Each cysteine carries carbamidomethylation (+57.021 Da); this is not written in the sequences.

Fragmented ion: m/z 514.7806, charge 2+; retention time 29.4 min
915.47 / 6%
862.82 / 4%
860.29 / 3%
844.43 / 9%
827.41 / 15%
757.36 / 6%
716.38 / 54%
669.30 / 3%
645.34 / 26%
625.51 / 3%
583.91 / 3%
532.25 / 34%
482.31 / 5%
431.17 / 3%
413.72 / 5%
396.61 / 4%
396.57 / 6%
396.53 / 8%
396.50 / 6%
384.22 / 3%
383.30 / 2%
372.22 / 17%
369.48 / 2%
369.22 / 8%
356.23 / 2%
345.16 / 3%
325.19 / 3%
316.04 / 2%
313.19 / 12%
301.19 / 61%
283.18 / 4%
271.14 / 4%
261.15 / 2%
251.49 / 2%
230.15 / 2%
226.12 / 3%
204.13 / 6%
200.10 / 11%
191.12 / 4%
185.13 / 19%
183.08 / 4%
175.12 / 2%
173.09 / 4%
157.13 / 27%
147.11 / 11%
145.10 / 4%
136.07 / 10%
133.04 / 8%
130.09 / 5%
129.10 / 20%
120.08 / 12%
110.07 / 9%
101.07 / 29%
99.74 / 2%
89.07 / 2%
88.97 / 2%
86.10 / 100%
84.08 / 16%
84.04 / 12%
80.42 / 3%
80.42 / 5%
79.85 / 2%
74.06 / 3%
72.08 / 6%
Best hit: IAQAICAPGK [99%]
Mods: only the fixed ones
Calculated monoisotopic mass: 1027.5485 Da
Error: -1.8 ppm
Cleavages seen: 9 of 9
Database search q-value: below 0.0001
Protein match: Fructose-bisphosphate aldolase (P53442)
Taxon: Schistosoma mansoni
Measured neutral mass: 1027.547 Da
Peak assignments:
147.11 → y1 +K
204.13 → y2 +G
301.19 → y3 +P
372.22 → y4 +A
532.25 → y5 +C
645.34 → y6 +I
716.38 → y7 +A
844.43 → y8 +Q
915.47 → y9 +A
185.13 → b2 +IA
313.19 → b3 +Q
384.22 → b4 +A
129.10 → y1-H2O
130.09 → y1-NH3
283.18 → y3-H2O
827.41 → y8-NH3
157.13 → a2
356.23 → a4
200.10 → internal AQ
226.12 → internal APG
271.14 → internal AQA
345.16 → internal AIC
84.04 → imm. Q-NH3
84.08 → imm. K-NH3
86.10 → imm. L/I
101.07 → imm. Q
133.04 → imm. C(cam)

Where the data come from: Sample species: Schistosoma mansoni. Conditions of this sample: material: esophageal fragment of adult worm; time: adult, 45 days after mouse infection. The proteins had been digested by trypsin. Which instrument? Q Exactive HF.